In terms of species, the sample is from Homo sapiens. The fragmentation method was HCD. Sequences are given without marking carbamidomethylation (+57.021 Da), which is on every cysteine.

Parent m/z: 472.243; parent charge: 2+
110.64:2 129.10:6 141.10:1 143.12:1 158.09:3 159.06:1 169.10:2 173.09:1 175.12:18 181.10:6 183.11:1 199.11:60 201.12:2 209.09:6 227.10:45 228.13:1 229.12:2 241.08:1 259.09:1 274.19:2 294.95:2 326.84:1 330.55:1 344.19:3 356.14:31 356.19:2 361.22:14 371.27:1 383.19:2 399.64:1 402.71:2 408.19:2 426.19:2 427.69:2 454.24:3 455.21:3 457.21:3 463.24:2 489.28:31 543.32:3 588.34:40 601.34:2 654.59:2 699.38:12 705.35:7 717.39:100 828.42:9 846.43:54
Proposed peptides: {"PEEVQSVR": "confident, 99%"}
Chemical formula: C39H66N12O15
Backbone bonds with an ion: 7 of 7
Organism: Homo sapiens
Matched peaks:
110.64 2 unassigned
129.10 6 unassigned
141.10 1 unassigned
143.12 1 unassigned
158.09 3 y1-NH3
159.06 1 unassigned
169.10 2 unassigned
173.09 1 unassigned
175.12 18 y1
181.10 6 unassigned
183.11 1 unassigned
199.11 60 a2
201.12 2 internal EV-CO
209.09 6 b2-H2O
227.10 45 b2
228.13 1 internal VQ
229.12 2 internal EV
241.08 1 internal EE-H2O
259.09 1 internal EE
274.19 2 y2
294.95 2 unassigned
326.84 1 unassigned
330.55 1 unassigned
344.19 3 y3-NH3
356.14 31 b3
356.19 2 unassigned
361.22 14 y3
371.27 1 unassigned
383.19 2 unassigned
399.64 1 unassigned
402.71 2 unassigned
408.19 2 unassigned
426.19 2 unassigned
427.69 2 unassigned
454.24 3 unassigned
455.21 3 b4
457.21 3 unassigned
463.24 2 parent-H2O++
489.28 31 y4
543.32 3 unassigned
588.34 40 y5
601.34 2 unassigned
654.59 2 unassigned
699.38 12 y6-H2O
705.35 7 unassigned
717.39 100 y6
828.42 9 y7-H2O
846.43 54 y7